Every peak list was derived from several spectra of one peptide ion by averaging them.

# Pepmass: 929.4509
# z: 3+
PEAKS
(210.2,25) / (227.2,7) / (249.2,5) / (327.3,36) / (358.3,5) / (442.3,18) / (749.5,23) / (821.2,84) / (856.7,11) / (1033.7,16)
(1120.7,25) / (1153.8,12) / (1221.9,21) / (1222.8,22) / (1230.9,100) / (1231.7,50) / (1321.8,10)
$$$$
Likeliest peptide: QVVPGGDDNDLELNAESHFLSFVQR
Match confidence: 0.60
Next best: -
Annotated peaks:
210.2	b2-H2O
327.3	b3
749.5	y6
821.2	y22^3+
1033.7	y8
1120.7	y9
1153.8	y20^2+
1221.9	y22-H2O^2+
1230.9	y22^2+

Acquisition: Origin (species): Zea mays. The fragmentation method was HCD. MS2 resolution: low (0.5 m/z tolerance).